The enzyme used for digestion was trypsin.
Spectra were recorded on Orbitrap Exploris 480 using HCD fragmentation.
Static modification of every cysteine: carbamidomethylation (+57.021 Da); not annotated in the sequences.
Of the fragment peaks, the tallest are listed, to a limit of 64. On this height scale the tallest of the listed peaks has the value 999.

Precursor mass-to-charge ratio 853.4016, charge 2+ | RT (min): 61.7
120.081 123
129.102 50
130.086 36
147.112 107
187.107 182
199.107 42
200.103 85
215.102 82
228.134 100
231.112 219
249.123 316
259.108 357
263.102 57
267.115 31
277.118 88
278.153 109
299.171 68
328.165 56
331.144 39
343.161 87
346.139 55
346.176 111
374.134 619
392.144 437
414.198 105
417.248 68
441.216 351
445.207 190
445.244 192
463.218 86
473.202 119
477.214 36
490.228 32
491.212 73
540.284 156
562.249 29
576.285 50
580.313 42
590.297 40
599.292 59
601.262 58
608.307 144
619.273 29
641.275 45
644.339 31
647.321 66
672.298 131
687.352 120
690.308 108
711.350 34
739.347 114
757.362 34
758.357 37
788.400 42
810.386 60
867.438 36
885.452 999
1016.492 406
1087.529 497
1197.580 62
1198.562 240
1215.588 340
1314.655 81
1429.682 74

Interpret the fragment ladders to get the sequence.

Precursor (2+) at m/z 853.4016: neutral mass 1704.789 Da.

y series, read from the C-terminus, beginning at water plus a proton (19.018):
y1 147.112: +128.094 = K
y2 278.153: +131.041 = M
y3 441.216: +163.063 = Y
y4 540.284: +99.068 = V
y5 687.352: +147.068 = F
y6 788.400: +101.048 = T
y7 885.452: +97.052 = P
y8 1016.492: +131.040 = M
y9 1087.529: +71.037 = A
y10 1215.588: +128.059 = Q
y11 1314.655: +99.067 = V
y12 1429.682: +115.027 = D
The whole peptide (MH+) lies 276.11 above the last y ion, matching maybe E + F; order not shown

Here is the b series, read from the N-terminus and starting from a proton (1.007):
b2 277.118: +276.111 = maybe E + F; order not shown
b3 392.144: +115.026 = D
b4 491.212: +99.068 = V
b5 619.273: +128.061 = Q
b6 690.308: +71.035 = A

Reading, N- to C-terminus: [276.111 Da]DVQAMPTFVYMK (unresolved stretches are given as masses).

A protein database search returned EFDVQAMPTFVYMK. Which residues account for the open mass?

Gap 276.111 -> EF (276.111)
Calculated mass 1704.789 Da; observed 1704.789 Da.

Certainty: 99%
Fragment annotation:
  147.112 y1
  278.153 y2
  441.216 y3
  540.284 y4
  687.352 y5
  788.400 y6
  885.452 y7
  1016.492 y8
  1087.529 y9
  1215.588 y10
  1314.655 y11
  1429.682 y12
  277.118 b2
  392.144 b3
  491.212 b4
  619.273 b5
  690.308 b6
  129.102 y1-H2O
  130.086 y1-NH3
  867.438 y7-H2O
  1197.580 y10-H2O
  1198.562 y10-NH3
  599.292 y10-H2O++
  259.108 b2-H2O
  374.134 b3-H2O
  473.202 b4-H2O
  601.262 b5-H2O
  672.298 b6-H2O
  249.123 a2
  463.218 a4
  187.107 internal DV-CO
  199.107 internal PT
  200.103 internal QA
  215.102 internal DV
  228.134 internal VQ
  263.102 internal FD
  299.171 internal VQA
  328.165 internal PTF-H2O
  331.144 internal QAM
  343.161 internal DVQ
  346.176 internal PTF
  414.198 internal DVQA
  445.244 internal PTFV
  477.214 internal MPTF
  490.228 internal FDVQ
  608.307 internal PTFVY
  739.347 internal PTFVYM
  120.081 imm(F)